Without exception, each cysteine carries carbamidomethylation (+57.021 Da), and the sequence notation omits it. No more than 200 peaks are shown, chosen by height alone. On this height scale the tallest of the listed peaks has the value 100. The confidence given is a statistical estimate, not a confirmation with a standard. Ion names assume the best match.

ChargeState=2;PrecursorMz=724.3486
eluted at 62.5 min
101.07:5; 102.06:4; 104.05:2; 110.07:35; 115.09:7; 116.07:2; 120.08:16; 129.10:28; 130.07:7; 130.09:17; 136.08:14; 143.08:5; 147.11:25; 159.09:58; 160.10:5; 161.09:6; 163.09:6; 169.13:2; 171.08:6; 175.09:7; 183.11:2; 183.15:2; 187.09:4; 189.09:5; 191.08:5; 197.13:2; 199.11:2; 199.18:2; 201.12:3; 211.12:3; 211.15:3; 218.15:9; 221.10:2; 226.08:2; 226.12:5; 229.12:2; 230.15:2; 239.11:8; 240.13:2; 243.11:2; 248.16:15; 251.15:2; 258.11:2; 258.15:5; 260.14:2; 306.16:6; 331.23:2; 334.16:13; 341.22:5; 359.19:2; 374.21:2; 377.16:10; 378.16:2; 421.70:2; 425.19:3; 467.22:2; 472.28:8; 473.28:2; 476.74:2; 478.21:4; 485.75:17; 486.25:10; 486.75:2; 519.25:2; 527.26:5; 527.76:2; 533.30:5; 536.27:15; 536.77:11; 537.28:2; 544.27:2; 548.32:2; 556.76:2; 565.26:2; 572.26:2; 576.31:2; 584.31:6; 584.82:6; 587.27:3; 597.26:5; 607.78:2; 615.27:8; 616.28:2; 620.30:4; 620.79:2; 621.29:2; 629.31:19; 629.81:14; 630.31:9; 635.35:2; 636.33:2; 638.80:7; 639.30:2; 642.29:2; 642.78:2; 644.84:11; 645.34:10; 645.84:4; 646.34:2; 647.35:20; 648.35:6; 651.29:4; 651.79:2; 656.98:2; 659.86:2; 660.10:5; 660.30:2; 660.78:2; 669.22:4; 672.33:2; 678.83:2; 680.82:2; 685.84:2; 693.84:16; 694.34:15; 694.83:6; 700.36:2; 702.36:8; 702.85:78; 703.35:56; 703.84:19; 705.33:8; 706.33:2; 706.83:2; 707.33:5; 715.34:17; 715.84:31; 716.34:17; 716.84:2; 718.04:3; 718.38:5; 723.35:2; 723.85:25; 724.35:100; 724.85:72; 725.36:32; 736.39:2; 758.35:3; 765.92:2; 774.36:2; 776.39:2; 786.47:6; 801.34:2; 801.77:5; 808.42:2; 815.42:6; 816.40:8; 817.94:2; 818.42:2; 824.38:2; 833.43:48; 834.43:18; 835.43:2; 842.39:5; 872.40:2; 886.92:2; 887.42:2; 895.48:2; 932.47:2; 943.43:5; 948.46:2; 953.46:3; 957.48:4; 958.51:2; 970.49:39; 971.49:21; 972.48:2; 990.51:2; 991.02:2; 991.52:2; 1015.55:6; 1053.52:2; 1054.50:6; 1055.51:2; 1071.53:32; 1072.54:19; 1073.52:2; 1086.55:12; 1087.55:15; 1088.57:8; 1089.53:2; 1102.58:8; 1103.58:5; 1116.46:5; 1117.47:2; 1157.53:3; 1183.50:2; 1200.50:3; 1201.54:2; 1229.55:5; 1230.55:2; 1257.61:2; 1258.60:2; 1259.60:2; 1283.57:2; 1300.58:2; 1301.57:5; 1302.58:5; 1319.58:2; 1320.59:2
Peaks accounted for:
- 102.06: imm E
- 110.07: imm H
- 120.08: imm F
- 129.10: y1-H2O
- 130.09: y1-NH3
- 147.11: y1
- 159.09: imm W
- 160.10: imm W iso1
- 163.09: a1
- 191.08: b1
- 211.12: TH-CO internal
- 221.10: TH-H2O internal
- 230.15: y2-H2O
- 239.11: TH internal
- 248.16: y2
- 359.19: y3-H2O
- 377.16: b2
- 378.16: b2 iso1
- 425.19: WTH internal
- 476.74: y7-H2O^2
- 478.21: b3
- 485.75: y7^2
- 486.25: y7^2 iso1
- 486.75: y7^2 iso2
- 527.26: y8-H2O^2
- 527.76: y8-H2O^2 iso1
- 533.30: y4
- 536.27: y8^2
- 536.77: y8^2 iso1
- 587.27: a4
- 597.26: b4-H2O
- 615.27: b4
- 620.30: y9-H2O^2
- 620.79: y9-NH3^2
- 621.29: y9-NH3^2 iso1
- 629.31: y9^2
- 629.81: y9^2 iso1
- 630.31: y9^2 iso2
- 642.29: b9-H2O^2
- 642.78: b9-NH3^2
- 647.35: y5
- 648.35: y5 iso1
- 651.29: b9^2
- 651.79: b9^2 iso1
- 715.34: prec-H2O^2
- 715.84: prec-NH3^2
- 716.34: prec-NH3^2 iso1
- 716.84: prec-NH3^2 iso2
- 724.35: prec^2
- 724.85: prec^2 iso1
- 725.36: prec^2 iso2
- 801.34: b5
- 815.42: y6-H2O
- 816.40: y6-NH3
- 833.43: y6
- 834.43: y6 iso1
- 835.43: y6 iso2
- 953.46: y7-NH3
- 970.49: y7
- 971.49: y7 iso1
- 1053.52: y8-H2O
- 1054.50: y8-NH3
- 1055.51: y8-NH3 iso1
- 1071.53: y8
- 1072.54: y8 iso1
- 1183.50: b8-NH3
- 1257.61: y9
- 1283.57: b9-H2O
- 1301.57: b9
- 1302.58: b9 iso1
Shortlist:
1. [+43.0058]-FWTHWNRETK	near certain, 99%
Elemental formula: C67H90N20O17; Precursor error: +2.3 ppm; Observed mass: 1446.683 Da

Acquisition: The sample comes from Homo sapiens. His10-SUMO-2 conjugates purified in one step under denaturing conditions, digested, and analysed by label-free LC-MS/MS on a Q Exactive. Digestion of the proteins employed trypsin. Fragmentation type: HCD.